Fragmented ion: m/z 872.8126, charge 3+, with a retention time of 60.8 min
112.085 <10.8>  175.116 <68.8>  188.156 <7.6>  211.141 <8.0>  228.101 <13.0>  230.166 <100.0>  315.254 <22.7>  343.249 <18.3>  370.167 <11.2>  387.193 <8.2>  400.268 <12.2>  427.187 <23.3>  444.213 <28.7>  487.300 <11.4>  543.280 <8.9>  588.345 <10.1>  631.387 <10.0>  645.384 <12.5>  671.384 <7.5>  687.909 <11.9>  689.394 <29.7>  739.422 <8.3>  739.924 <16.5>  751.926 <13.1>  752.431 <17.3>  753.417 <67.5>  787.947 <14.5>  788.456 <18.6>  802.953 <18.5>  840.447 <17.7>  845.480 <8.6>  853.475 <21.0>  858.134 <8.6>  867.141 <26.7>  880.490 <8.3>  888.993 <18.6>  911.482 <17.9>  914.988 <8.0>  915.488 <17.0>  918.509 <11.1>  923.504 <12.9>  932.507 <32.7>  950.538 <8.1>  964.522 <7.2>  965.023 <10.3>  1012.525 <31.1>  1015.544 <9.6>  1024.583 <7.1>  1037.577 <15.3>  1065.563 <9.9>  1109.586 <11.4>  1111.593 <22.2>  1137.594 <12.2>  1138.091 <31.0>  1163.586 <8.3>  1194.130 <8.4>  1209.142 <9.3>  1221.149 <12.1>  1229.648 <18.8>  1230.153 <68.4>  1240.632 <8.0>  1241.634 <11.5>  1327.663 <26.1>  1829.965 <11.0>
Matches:
* (+229.16)-LGSTTVGSK(+229.16)SEVTASPLVGPDR (0.99)
Modifications: a TMT 6/10/11-plex tag on the N-terminus and a TMT 6/10/11-plex tag on K9 | Molecular formula: C107[13C]8H196N28[15N]2O38 | Calculated mass: 2615.4536 Da | Precursor error: -14.4 ppm | Explained intensity: 74% | Backbone bonds with an ion: 19 of 21 | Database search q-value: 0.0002 | From protein: Serine/threonine-protein kinase MARK1 (Mark1, Q8VHJ5) | Species: Mus musculus
What each peak is: 112.085 -> imm R-NH3; 175.116 -> y1+; 211.141 -> PL internal; 230.166 -> whole tag; 315.254 -> a1+; 343.249 -> b1+; 370.167 -> y3-NH3+; 387.193 -> y3+; 400.268 -> b2+; 427.187 -> y4-NH3+; 444.213 -> y4+; 487.300 -> b3+; 543.280 -> y5+; 588.345 -> b4+; 645.384 -> b9++; 671.384 -> b5-H2O+; 689.394 -> b5+; 753.417 -> y7+; 788.456 -> b6+; 802.953 -> b12++; 840.447 -> y8+; 845.480 -> b7+; 853.475 -> b13++; 867.141 -> precursor-NH3+++; 880.490 -> b14-NH3++; 888.993 -> b14++; 911.482 -> y9+; 914.988 -> y16++; 915.488 -> y16++ iso1; 923.504 -> b15-H2O++; 932.507 -> b8+; 964.522 -> y17++; 965.023 -> y17++ iso1; 1012.525 -> y10+; 1037.577 -> b17++; 1065.563 -> y19++; 1111.593 -> y11+; 1137.594 -> y21++; 1138.091 -> y21++ iso1; 1240.632 -> y12+; 1241.634 -> y12+ iso1; 1327.663 -> y13+

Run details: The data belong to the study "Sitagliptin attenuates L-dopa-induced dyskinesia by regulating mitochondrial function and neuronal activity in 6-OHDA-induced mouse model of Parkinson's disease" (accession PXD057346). The specimen is from Mus musculus. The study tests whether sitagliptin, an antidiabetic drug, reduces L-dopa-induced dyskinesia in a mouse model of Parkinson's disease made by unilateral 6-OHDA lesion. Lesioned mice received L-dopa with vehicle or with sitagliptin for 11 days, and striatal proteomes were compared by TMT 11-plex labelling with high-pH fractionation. Conditions of this sample: run type: fraction series; material: striatum; mixed conditions: vehicle + L-dopa and sitagliptin + L-dopa; fraction: fraction 09. Protein digestion was performed with trypsin. Fragment spectra were generated by HCD and measured on Orbitrap Exploris 240.